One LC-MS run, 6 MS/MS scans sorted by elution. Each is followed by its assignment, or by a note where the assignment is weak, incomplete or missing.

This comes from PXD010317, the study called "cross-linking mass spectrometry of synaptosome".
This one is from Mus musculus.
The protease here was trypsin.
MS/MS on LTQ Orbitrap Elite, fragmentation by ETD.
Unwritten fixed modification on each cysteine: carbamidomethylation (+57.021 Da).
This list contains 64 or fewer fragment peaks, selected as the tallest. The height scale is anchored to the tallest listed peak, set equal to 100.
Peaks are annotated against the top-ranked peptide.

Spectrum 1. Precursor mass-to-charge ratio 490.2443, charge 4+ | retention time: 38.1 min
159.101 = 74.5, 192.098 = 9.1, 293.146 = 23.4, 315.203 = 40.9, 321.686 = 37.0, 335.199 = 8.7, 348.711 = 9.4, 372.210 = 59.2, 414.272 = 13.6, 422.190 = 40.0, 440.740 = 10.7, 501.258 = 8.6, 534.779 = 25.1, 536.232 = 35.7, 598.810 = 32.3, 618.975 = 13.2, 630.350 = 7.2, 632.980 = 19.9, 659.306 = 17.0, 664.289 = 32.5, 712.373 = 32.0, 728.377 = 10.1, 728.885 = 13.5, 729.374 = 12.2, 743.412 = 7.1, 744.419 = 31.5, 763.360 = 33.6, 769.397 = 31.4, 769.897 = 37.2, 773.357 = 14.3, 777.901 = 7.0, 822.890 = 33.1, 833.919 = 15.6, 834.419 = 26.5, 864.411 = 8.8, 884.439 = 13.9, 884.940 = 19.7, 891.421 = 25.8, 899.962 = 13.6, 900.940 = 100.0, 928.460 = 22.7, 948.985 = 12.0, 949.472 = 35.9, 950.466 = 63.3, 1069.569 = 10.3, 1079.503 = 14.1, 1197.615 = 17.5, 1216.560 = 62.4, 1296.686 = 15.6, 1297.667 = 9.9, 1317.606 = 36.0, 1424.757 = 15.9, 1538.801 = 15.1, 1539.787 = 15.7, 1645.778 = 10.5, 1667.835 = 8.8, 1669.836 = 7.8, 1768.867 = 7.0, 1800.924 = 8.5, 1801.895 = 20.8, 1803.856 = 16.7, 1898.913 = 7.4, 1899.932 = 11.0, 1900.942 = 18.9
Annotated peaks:
m/z 159.101: z1 +R
m/z 315.203: z2 +R
m/z 414.272: z3 +V
m/z 321.686: z5²⁺ +MP
m/z 743.412: z6 +T
m/z 372.210: z6²⁺
m/z 440.740: z7²⁺ +H
m/z 534.779: z9²⁺ +ST
m/z 598.810: z10²⁺ +Q
m/z 712.373: z12²⁺ +QV
m/z 769.397: z13²⁺ +N
m/z 833.919: z14²⁺ +E
m/z 884.439: z15²⁺ +T
m/z 618.975: z16³⁺ +S
m/z 192.098: c2 +SS
m/z 293.146: c3 +T
m/z 422.190: c4 +E
m/z 536.232: c5 +N
m/z 664.289: c6 +Q
m/z 763.360: c7 +V
m/z 891.421: c8 +Q
m/z 1079.503: c10 +ST
m/z 1216.560: c11 +H
m/z 1317.606: c12 +T
m/z 659.306: c12²⁺
m/z 773.357: c14²⁺ +MP
m/z 822.890: c15²⁺ +V
m/z 900.940: c16²⁺ +R
m/z 744.419: z6+H
m/z 1197.615: z10+H
m/z 1296.686: z11+H
m/z 1424.757: z12+H
m/z 1538.801: z13+H
m/z 1667.835: z14+H
m/z 769.897: z13²⁺ M+1
m/z 834.419: z14²⁺ M+1
m/z 884.940: z15²⁺ M+1
Putative IDs:
1. SSTENQVQSTHTMPVRR: 99%
Molecular formula: C78H132N28O29S; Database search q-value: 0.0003

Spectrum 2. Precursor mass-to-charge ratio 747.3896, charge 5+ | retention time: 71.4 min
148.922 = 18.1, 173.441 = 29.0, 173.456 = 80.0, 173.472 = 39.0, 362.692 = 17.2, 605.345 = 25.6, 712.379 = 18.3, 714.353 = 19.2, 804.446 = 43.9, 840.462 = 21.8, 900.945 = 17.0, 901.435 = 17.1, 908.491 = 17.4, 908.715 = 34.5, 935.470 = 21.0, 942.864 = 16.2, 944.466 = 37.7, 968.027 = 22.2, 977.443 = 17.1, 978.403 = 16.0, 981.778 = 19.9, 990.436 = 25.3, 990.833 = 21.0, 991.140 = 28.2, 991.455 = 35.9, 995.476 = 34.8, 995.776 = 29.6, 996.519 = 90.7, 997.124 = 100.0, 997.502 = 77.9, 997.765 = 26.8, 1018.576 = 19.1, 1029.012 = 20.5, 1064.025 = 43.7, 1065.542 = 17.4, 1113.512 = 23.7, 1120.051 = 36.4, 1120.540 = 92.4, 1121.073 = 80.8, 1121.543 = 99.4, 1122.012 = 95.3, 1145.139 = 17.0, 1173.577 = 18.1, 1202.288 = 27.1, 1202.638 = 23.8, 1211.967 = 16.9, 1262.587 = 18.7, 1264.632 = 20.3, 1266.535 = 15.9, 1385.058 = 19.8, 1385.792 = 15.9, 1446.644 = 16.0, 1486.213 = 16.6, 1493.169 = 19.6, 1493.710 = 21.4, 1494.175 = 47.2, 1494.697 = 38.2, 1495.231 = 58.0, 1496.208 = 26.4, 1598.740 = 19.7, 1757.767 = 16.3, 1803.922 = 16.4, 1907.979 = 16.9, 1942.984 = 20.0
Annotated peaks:
m/z 712.379: z14²⁺
m/z 804.446: z16²⁺ +IA
m/z 991.455: c11
m/z 1262.587: c13 +DR
m/z 900.945: c18²⁺
m/z 944.466: c19²⁺ +S
m/z 1064.025: c22²⁺ +APA
m/z 1065.542: c33³⁺
m/z 1121.543: c35³⁺ +AP
Putative IDs:
1. SLDGAAAAESTDRSPRPTSAPAIAQSQVTEGPGAPIKK: 60%

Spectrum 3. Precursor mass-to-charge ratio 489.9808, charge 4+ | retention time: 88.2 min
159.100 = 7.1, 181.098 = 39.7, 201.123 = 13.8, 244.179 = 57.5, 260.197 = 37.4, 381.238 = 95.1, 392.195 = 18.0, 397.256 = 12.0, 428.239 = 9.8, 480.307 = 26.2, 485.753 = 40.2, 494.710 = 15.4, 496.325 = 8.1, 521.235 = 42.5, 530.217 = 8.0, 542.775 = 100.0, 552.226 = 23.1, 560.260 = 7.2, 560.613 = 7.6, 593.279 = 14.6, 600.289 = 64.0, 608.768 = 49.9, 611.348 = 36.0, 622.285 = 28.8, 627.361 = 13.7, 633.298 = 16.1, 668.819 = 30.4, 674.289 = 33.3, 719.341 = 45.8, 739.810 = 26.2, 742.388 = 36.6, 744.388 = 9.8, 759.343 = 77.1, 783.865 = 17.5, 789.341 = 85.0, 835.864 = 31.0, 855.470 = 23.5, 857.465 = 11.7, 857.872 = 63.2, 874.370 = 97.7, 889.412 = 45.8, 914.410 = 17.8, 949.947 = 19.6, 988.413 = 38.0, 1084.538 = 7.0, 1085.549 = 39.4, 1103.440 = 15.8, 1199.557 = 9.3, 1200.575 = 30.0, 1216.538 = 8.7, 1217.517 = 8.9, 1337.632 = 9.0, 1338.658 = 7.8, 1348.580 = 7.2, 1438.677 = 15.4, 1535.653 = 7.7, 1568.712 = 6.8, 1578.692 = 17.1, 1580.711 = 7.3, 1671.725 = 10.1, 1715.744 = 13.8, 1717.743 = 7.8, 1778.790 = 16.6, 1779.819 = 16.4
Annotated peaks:
m/z 260.197: y2 +LK
m/z 397.256: y3 +H
m/z 496.325: y4 +V
m/z 244.179: z2 +LK
m/z 381.238: z3 +H
m/z 480.307: z4 +V
m/z 611.348: z5 +M
m/z 742.388: z6 +M
m/z 855.470: z7 +I
m/z 428.239: z7²⁺
m/z 485.753: z8²⁺ +D
m/z 1084.538: z9 +N
m/z 542.775: z9²⁺
m/z 600.289: z10²⁺ +D
m/z 668.819: z11²⁺ +H
m/z 719.341: z12²⁺ +T
m/z 783.865: z13²⁺ +E
m/z 889.412: z15²⁺ +NP
m/z 593.279: z15³⁺
m/z 181.098: c1 +Y
m/z 392.195: c3 +NP
m/z 521.235: c4 +E
m/z 622.285: c5 +T
m/z 759.343: c6 +H
m/z 874.370: c7 +D
m/z 988.413: c8 +N
m/z 494.710: c8²⁺
m/z 1103.440: c9 +D
m/z 552.226: c9²⁺
m/z 608.768: c10²⁺ +I
m/z 674.289: c11²⁺ +M
m/z 739.810: c12²⁺ +M
m/z 789.341: c13²⁺ +V
m/z 857.872: c14²⁺ +H
m/z 914.410: c15²⁺ +L
m/z 1085.549: z9+H
m/z 1200.575: z10+H
m/z 1337.632: z11+H
m/z 1438.677: z12+H
Putative IDs:
1. YNPETHDNDIMMVHLK: 99%
Molecular formula: C84H129N23O27S2; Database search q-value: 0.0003

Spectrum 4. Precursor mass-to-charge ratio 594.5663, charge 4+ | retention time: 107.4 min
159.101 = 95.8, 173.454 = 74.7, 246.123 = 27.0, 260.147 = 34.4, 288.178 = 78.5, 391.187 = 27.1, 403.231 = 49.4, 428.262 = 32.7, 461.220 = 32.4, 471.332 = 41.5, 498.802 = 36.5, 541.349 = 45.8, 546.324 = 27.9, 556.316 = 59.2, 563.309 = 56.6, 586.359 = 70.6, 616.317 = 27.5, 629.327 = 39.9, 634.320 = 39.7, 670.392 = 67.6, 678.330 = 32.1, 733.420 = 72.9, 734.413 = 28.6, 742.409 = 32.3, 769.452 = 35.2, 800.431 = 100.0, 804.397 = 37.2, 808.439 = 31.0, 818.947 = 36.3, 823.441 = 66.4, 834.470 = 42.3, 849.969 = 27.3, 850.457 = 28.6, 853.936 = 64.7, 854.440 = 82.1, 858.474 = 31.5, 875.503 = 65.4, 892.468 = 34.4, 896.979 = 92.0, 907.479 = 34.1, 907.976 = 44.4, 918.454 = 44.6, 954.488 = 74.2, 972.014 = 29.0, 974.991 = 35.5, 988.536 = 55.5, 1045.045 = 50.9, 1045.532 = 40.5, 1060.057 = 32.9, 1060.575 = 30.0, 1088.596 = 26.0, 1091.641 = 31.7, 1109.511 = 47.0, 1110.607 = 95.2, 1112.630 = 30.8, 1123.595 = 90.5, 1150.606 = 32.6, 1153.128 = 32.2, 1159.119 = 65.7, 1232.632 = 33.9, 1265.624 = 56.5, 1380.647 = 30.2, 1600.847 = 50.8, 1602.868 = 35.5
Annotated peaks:
m/z 428.262: z4
m/z 541.349: z5 +L
m/z 670.392: z6 +E
m/z 769.452: z7 +V
m/z 498.802: z9²⁺ +AR
m/z 556.316: z10²⁺ +D
m/z 800.431: z14²⁺
m/z 849.969: z15²⁺ +V
m/z 907.479: z16²⁺ +D
m/z 1045.045: z18²⁺ +FQ
m/z 288.178: c2 +NR
m/z 563.309: c4 +FQ
m/z 678.330: c5 +D
m/z 1150.606: c9
m/z 1265.624: c10 +D
m/z 1380.647: c11 +D
m/z 804.397: c13²⁺ +AR
m/z 853.936: c14²⁺ +V
m/z 918.454: c15²⁺ +E
m/z 974.991: c16²⁺ +L
m/z 1123.595: c19²⁺ +VPT
m/z 1112.630: z10+H
m/z 854.440: c14²⁺ M+1
m/z 907.976: z16²⁺ M+1
Putative IDs:
1. NRFQDVLPYDDARVELVPTK: 99%
Molecular formula: C106H167N29O33; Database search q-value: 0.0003

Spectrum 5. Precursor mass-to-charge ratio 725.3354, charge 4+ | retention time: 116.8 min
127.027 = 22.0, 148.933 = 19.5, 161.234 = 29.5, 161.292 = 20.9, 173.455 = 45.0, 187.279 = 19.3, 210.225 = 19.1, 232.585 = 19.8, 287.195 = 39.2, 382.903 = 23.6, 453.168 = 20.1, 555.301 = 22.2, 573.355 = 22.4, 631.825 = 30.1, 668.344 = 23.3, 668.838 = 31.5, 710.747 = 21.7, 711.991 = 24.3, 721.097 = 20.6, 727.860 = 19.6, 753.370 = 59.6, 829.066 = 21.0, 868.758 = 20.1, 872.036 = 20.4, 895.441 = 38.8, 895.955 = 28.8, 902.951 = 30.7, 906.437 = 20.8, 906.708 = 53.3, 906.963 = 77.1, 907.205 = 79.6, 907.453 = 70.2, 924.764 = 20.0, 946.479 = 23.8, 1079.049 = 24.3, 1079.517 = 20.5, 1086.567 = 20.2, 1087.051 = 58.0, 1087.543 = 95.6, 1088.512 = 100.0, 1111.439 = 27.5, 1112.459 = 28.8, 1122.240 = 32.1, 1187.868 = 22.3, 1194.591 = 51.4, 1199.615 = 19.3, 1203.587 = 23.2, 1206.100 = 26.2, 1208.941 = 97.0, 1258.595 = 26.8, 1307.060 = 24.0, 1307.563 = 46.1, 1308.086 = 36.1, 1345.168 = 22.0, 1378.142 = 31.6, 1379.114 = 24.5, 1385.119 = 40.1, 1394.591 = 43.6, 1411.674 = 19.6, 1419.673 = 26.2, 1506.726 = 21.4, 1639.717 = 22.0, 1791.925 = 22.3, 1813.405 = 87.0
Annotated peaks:
m/z 287.195: z2 +RK
m/z 631.825: z10²⁺
m/z 753.370: z12²⁺ +WG
m/z 1111.439: c8
m/z 1307.563: c10 +VP
m/z 1394.591: c11 +S
m/z 1307.060: c21²⁺
m/z 1385.119: c22²⁺ +R
m/z 1506.726: z12+H
Putative IDs:
1. EYWDYEAHVPSWGNQDDYQLVRK: 90%
Molecular formula: C132H180N34O41; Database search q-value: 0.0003

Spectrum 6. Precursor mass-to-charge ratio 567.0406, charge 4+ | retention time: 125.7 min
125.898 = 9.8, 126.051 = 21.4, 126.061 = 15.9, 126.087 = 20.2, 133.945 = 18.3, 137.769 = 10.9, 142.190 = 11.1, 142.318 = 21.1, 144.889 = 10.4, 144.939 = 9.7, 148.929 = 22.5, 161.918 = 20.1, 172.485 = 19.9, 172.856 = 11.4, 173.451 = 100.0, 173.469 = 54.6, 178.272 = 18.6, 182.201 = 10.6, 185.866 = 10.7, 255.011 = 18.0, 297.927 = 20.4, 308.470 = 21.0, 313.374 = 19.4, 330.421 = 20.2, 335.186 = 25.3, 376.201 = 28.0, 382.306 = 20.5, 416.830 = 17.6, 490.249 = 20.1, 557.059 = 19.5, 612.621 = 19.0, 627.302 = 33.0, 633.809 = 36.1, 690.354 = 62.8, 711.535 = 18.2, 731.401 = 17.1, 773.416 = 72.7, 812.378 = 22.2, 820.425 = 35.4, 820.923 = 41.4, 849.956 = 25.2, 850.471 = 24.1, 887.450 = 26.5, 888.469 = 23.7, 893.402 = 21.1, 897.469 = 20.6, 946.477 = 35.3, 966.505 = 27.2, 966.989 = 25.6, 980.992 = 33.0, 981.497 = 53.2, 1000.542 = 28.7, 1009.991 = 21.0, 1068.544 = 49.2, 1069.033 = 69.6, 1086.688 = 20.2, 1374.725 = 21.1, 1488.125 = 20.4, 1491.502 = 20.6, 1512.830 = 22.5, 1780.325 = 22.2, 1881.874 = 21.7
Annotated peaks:
m/z 335.186: z3 +FGK
m/z 773.416: z7
m/z 887.450: z8 +N
m/z 1000.542: z9 +L
m/z 820.425: z14²⁺
m/z 376.201: c3 +VVC
m/z 490.249: c4 +N
m/z 627.302: c5 +H
m/z 893.402: c7 +EH
m/z 633.809: c10²⁺ +YIP
m/z 690.354: c11²⁺ +L
m/z 1068.544: c18²⁺
m/z 888.469: z8+H
m/z 820.923: z14²⁺ M+1
Putative IDs:
1. VVCNHEHYIPLNLPMPFGK: 99%
Molecular formula: C104H157N27O26S2; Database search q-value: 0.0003